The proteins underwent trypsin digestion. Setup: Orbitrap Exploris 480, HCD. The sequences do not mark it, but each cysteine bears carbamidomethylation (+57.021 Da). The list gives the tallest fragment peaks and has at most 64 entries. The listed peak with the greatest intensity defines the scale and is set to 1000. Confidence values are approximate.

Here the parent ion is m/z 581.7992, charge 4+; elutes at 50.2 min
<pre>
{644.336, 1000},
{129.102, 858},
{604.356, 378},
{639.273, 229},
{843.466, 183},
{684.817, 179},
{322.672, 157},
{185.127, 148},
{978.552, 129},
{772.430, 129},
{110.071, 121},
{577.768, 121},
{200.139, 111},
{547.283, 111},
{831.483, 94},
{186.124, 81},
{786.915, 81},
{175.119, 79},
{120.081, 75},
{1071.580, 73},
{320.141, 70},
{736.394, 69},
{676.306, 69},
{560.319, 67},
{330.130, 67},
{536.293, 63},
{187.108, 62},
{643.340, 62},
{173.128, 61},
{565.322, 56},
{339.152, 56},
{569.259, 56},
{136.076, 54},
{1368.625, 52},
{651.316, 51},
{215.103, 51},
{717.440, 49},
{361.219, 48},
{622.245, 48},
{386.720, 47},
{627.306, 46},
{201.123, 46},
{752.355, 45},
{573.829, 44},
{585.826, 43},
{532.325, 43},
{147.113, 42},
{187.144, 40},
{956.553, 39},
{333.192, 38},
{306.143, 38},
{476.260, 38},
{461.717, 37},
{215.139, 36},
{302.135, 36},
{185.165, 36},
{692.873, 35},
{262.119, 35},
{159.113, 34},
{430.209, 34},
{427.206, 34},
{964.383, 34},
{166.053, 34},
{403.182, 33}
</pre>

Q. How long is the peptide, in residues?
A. It contains 21 residues.

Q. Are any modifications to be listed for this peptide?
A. Modifications to report: none.

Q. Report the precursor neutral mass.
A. Neutral mass = 4 × (m/z − 1.00728) = 2323.168 Da.

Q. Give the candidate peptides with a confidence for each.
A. KEDEHLTSVDVDIAKPGESVR [firm, 99%]

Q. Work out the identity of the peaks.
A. 175.119 is y1+; 361.219 is y3+; 547.283 is y5+; 644.336 is y6+; 322.672 is y6++; 772.430 is y7+; 386.720 is y7++; 843.466 is y8+; 956.553 is y9+; 1071.580 is y10+; 536.293 is y10++; 585.826 is y11++; 643.340 is y12++; 692.873 is y13++; 736.394 is y14++; 786.915 is y15++; 639.273 is b5+; 320.141 is b5++; 752.355 is b6+; 427.206 is b7++; 577.768 is b10++; 627.306 is b11++; 1368.625 is b12+; 684.817 is b12++; 622.245 is b5-NH3+; 461.717 is b8-H2O++; 569.259 is b10-NH3++; 676.306 is b12-NH3++; 159.113 is int SV-CO; 185.127 is int IA; 187.108 is int SV; 187.144 is int LT-CO; 200.139 is int AK; 215.103 is int VD; 215.139 is int LT; 302.135 is int SVD; 330.130 is int DVD; 403.182 is int TSVD; 110.071 is immonium H